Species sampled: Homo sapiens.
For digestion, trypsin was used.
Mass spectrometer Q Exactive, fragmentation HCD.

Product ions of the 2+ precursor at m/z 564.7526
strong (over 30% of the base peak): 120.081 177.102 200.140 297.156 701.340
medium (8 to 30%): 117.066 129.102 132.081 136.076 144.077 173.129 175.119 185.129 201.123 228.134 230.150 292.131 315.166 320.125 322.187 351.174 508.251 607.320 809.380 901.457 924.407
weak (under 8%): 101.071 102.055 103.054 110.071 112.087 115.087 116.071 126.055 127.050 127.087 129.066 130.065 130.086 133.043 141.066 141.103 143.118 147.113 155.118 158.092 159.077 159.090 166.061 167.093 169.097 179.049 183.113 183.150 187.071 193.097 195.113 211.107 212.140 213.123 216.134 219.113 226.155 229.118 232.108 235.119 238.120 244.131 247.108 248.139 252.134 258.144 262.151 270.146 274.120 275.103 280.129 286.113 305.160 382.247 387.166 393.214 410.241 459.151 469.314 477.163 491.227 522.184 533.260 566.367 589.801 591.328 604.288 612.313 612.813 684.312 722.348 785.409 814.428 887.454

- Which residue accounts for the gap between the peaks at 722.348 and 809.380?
  The gap equals 87.032 and corresponds to serine (S), which has a residue mass of 87.032.

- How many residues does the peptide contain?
  Peptide length = 9 residues.

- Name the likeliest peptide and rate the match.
  [+57.0215]-FDSDVGEFR (very likely)

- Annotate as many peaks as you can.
  175.119 y1 | 322.187 y2 | 508.251 y4 | 607.320 y5 | 722.348 y6 | 809.380 y7 | 924.407 y8 | 320.125 b2 | 522.184 b4 | 158.092 y1-NH3 | 305.160 y2-NH3 | 491.227 y4-NH3 | 177.102 a1 | 292.131 a2 | 102.055 imm E | 112.087 imm R-NH3 | 120.081 imm F

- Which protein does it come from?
  HLA class II histocompatibility antigen, DP beta 1 chain (HLA-DPB1, P04440), residues 67 to 75 (not unique: other genes encoding it, 1).

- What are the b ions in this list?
  b2 and b4.